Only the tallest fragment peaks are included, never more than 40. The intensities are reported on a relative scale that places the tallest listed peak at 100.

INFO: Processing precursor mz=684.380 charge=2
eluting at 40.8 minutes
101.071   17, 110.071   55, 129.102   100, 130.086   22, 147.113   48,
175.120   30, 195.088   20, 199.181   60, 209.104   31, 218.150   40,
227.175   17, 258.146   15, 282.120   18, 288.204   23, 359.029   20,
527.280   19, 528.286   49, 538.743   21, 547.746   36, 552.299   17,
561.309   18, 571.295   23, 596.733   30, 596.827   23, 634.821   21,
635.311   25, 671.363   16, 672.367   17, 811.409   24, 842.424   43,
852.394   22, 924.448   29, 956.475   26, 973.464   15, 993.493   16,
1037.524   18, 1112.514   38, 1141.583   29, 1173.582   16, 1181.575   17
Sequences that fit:
1. IISDKHDDIIAK - 90%
Formula: C60H102N16O20; Theoretical neutral mass: 1366.7456 Da; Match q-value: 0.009; Stretches of unproven order: S3-D8
Peaks accounted for:
m/z 110.071: immonium H
m/z 129.102: y1-H2O
m/z 130.086: y1-NH3
m/z 147.113: y1
m/z 199.181: a2
m/z 218.150: y2
m/z 227.175: b2
m/z 571.295: y10^2+
m/z 924.448: b8
m/z 1037.524: b9
m/z 1141.583: y10

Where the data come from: Sample source (organism): Dreissena rostriformis bugensis. Sample details: material: digestive gland. Peptides were generated by digestion with trypsin. The mass spectrometer was Q Exactive HF-X.